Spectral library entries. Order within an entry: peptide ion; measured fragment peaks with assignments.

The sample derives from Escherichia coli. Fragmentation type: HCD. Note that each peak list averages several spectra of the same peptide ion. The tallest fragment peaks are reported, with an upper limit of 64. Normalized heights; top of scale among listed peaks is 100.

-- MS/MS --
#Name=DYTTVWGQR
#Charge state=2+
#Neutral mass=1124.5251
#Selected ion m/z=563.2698
#m/z (Th);I;assignment
120.081;10;
127.087;2;
129.066;2;
129.103;12;
130.087;7;
136.076;30;immonium Y
141.066;2;
141.102;3;
143.118;3;
146.060;3;
147.113;8;
155.081;3;
157.097;3;
158.093;4;y1-NH3
159.077;3;
159.092;8;immonium W
171.113;3;
173.129;5;int TV-CO
175.120;24;y1
183.113;4;int TV-H2O
185.092;12;int TT-H2O
186.088;3;int GQ
188.071;2;
191.082;4;
197.129;3;
199.108;3;
200.140;3;
201.124;10;int TV
203.103;4;int TT
206.081;4;
215.139;3;
216.098;6;
226.119;3;
233.092;5;
238.155;3;
240.135;3;
251.103;100;a2
266.150;2;
279.098;25;b2
284.161;5;
286.152;4;y2-NH3
303.177;3;y2
325.159;2;
326.146;3;
334.142;5;
343.172;5;y3-NH3
360.199;25;y3
362.135;9;b3-H2O
380.146;5;b3
406.215;4;
445.172;16;
463.183;9;b4-H2O
512.227;3;
529.253;9;y4-NH3
544.238;2;
546.279;71;y4
645.348;30;y5
702.372;2;
746.396;35;y6
803.418;3;
811.421;5;
830.424;2;y7-NH3
847.444;39;y7
857.427;2;
Match probability: 99%

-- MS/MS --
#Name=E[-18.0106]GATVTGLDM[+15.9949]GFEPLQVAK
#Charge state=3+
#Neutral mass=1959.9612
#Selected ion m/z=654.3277
#m/z (Th);I;assignment
120.079;100;immonium F
129.101;10;y1-H2O
147.111;14;y1
177.101;15;
197.126;8;
211.143;8;int PL
212.101;8;a3
215.137;28;
218.148;12;y2
229.117;14;int LD
317.216;17;y3
323.133;19;b4-H2O
328.206;28;y6++
339.199;31;int PLQ
341.143;19;b4
387.186;16;int TGLD
440.209;18;b5
445.274;13;y4
484.320;53;
485.249;81;
541.259;11;b6
598.280;22;b7
766.444;14;y7-H2O
784.446;33;y7
844.397;21;
872.442;56;
931.519;18;y8
969.485;67;
988.533;41;y9
1014.441;14;
1234.586;12;
Match probability: 99%

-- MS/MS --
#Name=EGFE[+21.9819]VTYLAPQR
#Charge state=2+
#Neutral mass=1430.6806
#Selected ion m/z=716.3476
#m/z (Th);I;assignment
102.055;13;a1
110.071;12;
112.087;15;immonium R-NH3
116.070;7;
120.081;42;immonium F
129.102;11;
136.076;14;immonium Y
147.113;11;
157.133;13;
158.093;11;y1-NH3
159.092;8;
169.134;30;
171.113;9;
175.119;100;y1
177.102;8;
185.129;14;
187.071;12;b2
197.129;16;
199.108;9;
201.123;7;
204.135;8;
226.118;12;
240.171;50;
246.157;11;
257.128;13;
268.166;14;
270.108;8;
277.119;10;
334.140;12;b3
353.255;61;
383.203;22;y3-NH3
400.230;14;y3
404.165;10;
405.187;10;
430.276;11;
433.223;13;
457.167;10;a4
463.240;15;
471.270;7;y4
485.162;10;b4
559.321;9;
586.320;13;
651.826;48;y11++
655.304;7;
685.326;18;
688.361;8;
691.289;8;
694.332;19;
707.341;26;prec-H2O++
810.412;8;
851.426;10;
853.420;16;
933.432;7;a8
947.532;8;y8
952.479;22;
961.430;8;b8
1004.468;19;
1031.508;10;
1032.480;17;
1049.526;66;
1131.559;7;
1229.588;21;a11
1257.578;8;b11
1275.586;9;
Match probability: 99%